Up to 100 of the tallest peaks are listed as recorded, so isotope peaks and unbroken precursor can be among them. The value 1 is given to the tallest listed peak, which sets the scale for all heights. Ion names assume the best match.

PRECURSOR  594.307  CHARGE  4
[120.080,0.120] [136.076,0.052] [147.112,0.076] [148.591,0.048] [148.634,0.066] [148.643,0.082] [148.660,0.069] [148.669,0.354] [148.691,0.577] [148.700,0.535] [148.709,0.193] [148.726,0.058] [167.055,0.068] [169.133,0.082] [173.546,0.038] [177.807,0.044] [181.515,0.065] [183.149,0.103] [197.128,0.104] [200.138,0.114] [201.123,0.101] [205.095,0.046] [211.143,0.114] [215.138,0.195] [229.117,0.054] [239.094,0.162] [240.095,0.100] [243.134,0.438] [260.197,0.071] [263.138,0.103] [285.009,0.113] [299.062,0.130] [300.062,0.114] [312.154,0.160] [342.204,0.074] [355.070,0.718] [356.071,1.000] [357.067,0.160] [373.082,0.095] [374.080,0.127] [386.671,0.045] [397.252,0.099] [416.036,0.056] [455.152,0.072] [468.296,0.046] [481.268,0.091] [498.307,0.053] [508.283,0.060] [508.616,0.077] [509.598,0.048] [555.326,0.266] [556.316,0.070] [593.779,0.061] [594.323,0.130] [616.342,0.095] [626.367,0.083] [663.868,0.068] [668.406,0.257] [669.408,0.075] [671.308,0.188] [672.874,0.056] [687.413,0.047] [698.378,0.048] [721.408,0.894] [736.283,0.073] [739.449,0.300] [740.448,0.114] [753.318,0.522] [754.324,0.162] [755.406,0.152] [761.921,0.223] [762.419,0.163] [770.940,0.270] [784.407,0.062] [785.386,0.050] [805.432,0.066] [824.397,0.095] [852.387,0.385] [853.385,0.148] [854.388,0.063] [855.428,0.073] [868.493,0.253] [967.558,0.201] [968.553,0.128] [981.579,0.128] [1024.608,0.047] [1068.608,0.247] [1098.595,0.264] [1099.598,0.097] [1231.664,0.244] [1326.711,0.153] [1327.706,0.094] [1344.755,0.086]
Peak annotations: 753.32 = b7+, 852.39 = b8+, 739.45 = y7+, 555.33 = y5+, 1098.60 = y10+, 668.41 = y6+, 761.92 = y14++, 967.56 = y9+, 671.31 = int PVDIMD, 762.42 = y14++ 13C, 754.32 = b7+ 13C, 312.15 = int DVP, 1326.71 = y12+, 853.39 = b8+ 13C, 968.55 = y9+ 13C, 200.14 = a2+, 740.45 = y7+ 13C, 397.25 = y3+, 1099.60 = y10+ 13C, 1327.71 = y12+ 13C, 508.62 = y14+++ 13C, 147.11 = y1+, 669.41 = y6+ 13C, 736.28 = b7-NH3+, 455.15 = int HSDD, 260.20 = y2+, 854.39 = b8+ 13C2, 508.28 = y14+++, 468.30 = y4+
Sequence: NLAHSDDVPVDIMDLALSAHIK
Probability correct: 0.99
Modified residues: none | Calculated monoisotopic mass: 2373.1998 Da | Share of listed intensity explained: 31% | Cleavages seen: 12 of 21 | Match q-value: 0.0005 | Species: Homo sapiens | Residues the ladder does not order: N1-D7, P9-V10, D11-I12, D14-L15

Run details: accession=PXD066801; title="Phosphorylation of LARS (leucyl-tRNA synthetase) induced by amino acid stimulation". The sample was obtained from Homo sapiens. Recorded for this sample: strain: HEK293T; material: cells; genotype: overexpression of FLAG-tagged LARS; extract: anti-FLAG affinity purification, in-gel digest of LARS band. Proteolysis was carried out with trypsin. MS used: Orbitrap Eclipse.